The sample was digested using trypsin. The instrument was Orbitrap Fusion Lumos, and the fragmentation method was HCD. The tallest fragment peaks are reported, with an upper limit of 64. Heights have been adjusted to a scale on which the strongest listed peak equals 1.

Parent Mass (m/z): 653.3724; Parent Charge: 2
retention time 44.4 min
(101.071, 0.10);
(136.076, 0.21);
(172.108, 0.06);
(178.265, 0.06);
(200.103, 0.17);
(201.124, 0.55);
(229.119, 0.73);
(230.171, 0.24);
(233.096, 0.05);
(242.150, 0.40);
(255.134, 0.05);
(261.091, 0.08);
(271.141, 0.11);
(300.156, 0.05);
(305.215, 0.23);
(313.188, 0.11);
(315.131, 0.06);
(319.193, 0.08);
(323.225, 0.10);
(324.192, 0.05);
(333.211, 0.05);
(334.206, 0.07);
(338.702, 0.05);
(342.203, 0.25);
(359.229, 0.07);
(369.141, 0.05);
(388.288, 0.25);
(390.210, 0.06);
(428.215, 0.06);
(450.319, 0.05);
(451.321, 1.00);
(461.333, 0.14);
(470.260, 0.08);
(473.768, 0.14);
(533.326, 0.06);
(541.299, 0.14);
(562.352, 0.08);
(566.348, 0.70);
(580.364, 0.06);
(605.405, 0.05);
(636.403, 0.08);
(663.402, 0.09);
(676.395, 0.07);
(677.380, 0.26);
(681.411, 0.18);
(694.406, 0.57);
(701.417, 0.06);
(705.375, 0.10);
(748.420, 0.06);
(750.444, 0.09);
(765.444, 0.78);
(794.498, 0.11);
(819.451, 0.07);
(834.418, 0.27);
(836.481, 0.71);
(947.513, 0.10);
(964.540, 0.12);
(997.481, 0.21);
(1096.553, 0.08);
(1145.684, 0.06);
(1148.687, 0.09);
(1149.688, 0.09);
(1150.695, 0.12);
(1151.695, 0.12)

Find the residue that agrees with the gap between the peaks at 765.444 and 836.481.
Measured gap 71.037 versus residue mass 71.037: a match to alanine (A).

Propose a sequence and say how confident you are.
* DLLQAAQDK[TMTpro]	very strong, 99%

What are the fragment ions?
imm(Q) (101.071), QA-CO internal (172.108), QA internal (200.103), a2 (201.124), b2 (229.119), LQ internal (242.150), QAA internal (271.141), intact tag (305.215), LQA internal (313.188), AQD internal (315.131), b3-H2O (324.192), b3 (342.203), y1 (451.321), b4 (470.260), y6-H2O 2+ (473.768), b5 (541.299), y2 (566.348), y3-H2O (676.395), y3-NH3 (677.380), y3 (694.406), y4-NH3 (748.420), y4 (765.444), y5-NH3 (819.451), y5 (836.481), y6-NH3 (947.513), y6 (964.540)

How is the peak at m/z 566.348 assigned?
The annotation at m/z 566.348 is y2, which stands for the last 2 residues (DK), charge 1+.

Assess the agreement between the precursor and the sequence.
Error +3.2 ppm vs. calculated m/z 653.3703.